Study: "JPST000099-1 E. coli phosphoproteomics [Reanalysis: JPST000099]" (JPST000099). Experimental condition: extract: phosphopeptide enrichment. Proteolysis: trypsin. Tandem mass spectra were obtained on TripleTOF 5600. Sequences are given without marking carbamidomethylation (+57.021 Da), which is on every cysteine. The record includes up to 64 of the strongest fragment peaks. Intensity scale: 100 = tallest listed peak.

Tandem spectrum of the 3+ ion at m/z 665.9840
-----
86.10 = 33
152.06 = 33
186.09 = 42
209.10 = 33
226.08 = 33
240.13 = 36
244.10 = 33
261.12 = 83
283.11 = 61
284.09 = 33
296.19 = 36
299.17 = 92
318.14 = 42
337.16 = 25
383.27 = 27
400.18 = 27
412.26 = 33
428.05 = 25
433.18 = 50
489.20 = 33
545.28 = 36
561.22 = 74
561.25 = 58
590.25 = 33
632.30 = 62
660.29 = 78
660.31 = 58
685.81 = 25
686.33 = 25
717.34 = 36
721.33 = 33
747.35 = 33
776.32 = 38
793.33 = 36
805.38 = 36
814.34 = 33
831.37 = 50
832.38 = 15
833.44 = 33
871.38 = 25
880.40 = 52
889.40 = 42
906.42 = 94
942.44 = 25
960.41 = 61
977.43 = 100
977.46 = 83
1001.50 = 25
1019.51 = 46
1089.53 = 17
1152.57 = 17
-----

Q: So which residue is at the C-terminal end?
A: Glutamine (Q).

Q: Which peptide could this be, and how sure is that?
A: NALIDYDTLPYGDQVGNQ - high, 99%

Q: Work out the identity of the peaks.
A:
- imm L/I, 86.10
- b2, 186.09
- y2, 261.12
- b3, 299.17
- y3, 318.14
- y4-17, 400.18
- b4, 412.26
- y6, 660.29
- parent-17^3, 660.31
- b7, 805.38
- y8, 880.40
- b8-17, 889.40
- b8, 906.42
- y9-17, 960.41
- y9, 977.43
- b9-18, 1001.50
- b9, 1019.51